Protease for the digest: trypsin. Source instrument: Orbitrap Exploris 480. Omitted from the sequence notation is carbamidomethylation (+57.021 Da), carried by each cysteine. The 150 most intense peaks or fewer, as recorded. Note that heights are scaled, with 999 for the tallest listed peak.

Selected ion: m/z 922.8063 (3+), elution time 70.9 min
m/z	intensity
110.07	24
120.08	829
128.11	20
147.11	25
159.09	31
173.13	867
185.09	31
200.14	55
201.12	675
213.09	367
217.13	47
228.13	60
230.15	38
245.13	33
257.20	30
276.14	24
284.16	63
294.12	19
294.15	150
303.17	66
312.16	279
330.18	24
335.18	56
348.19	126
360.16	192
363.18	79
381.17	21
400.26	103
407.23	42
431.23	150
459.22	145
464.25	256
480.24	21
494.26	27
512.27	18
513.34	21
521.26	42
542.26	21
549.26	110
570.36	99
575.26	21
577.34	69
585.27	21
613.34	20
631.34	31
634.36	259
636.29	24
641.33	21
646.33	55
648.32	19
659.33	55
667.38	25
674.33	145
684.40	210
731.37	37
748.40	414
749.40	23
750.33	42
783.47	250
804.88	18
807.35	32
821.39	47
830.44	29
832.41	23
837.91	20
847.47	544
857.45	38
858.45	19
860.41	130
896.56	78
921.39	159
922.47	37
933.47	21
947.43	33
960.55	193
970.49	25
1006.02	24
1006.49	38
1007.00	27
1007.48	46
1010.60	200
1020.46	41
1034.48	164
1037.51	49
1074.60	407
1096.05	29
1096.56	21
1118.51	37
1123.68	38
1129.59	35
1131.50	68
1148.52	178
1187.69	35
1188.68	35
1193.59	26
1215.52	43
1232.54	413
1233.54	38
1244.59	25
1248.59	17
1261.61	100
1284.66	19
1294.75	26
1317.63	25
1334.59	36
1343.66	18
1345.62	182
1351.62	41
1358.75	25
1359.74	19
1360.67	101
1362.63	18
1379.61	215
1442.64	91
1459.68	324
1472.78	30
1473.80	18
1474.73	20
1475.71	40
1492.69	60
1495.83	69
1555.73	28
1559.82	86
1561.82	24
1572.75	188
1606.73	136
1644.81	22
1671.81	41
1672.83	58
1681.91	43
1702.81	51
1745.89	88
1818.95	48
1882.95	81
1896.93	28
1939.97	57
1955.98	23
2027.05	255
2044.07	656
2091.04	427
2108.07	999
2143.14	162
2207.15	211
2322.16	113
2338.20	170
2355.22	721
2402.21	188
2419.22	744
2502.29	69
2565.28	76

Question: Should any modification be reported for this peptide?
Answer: Yes, it bears oxidation on M25.

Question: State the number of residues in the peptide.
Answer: 26 residues in total.

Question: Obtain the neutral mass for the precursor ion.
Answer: It comes to 2765.397 Da, via (m/z − 1.00728) × 3.

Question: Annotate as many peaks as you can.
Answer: 147.11 (y1) | 294.15 (y2) | 407.23 (y3) | 464.25 (y4) | 577.34 (y5) | 634.36 (y6) | 748.40 (y7) | 847.47 (y8) | 960.55 (y9) | 1074.60 (y10) | 1187.69 (y11) | 1358.75 (y13) | 1472.78 (y14) | 1559.82 (y15) | 1745.89 (y16) | 1882.95 (y17) | 1939.97 (y18) | 970.49 (y18²⁺) | 1006.02 (y19²⁺) | 2108.07 (y20) | 2207.15 (y21) | 2322.16 (y22) | 2419.22 (y23) | 201.12 (b2) | 348.19 (b3) | 659.33 (b6) | 230.15 (y2-CH4SO) | 276.14 (y2-H2O) | 400.26 (y4-CH4SO) | 513.34 (y5-CH4SO) | 570.36 (y6-CH4SO) | 684.40 (y7-CH4SO) | 731.37 (y7-NH3) | 783.47 (y8-CH4SO) | 830.44 (y8-NH3) | 896.56 (y9-CH4SO) | 1010.60 (y10-CH4SO) | 1123.68 (y11-CH4SO) | 1294.75 (y13-CH4SO) | 1495.83 (y15-CH4SO) | 1681.91 (y16-CH4SO) | 1818.95 (y17-CH4SO) | 933.47 (y17-NH3²⁺) | 2044.07 (y20-CH4SO) | 2091.04 (y20-NH3) | 2143.14 (y21-CH4SO) | 2355.22 (y23-CH4SO) | 2402.21 (y23-NH3) | 2502.29 (y24-CH4SO) | 330.18 (b3-H2O) | 542.26 (b5-H2O) | 641.33 (b6-H2O) | 837.91 (b16-H2O²⁺) | 173.13 (a2) | 631.34 (a6) | 185.09 (int(PD-CO)) | 200.14 (int(NI-CO)) | 213.09 (int(PD)) | 217.13 (int(FP-CO)) | 228.13 (int(NI)) | 245.13 (int(FP)) | 312.16 (int(PDV)) | 360.16 (int(FPD)) | 363.18 (int(PAGH)) | 431.23 (int(LGLM[+15.9949])) | 459.22 (int(FPDV)) | 480.24 (int(PDVPA)) | 549.26 (int(PAGHW)) | 636.29 (int(PAGHWS)) | 110.07 (imm H) | 120.08 (imm F) | 159.09 (imm W) | 749.40 (y7+i) | 1473.80 (y14+i)

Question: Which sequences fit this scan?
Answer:
- SIFPDVPAGHWSNGNINIVNGLGLM[+15.9949]K	99%

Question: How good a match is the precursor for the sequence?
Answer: The deviation from the calculated m/z of 922.8059 is +0.4 ppm.

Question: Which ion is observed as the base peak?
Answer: m/z 2108.07 is labelled y20, which refers to the last 20 residues (PAGHWSNGNINIVNGLGLMK), charge 1+.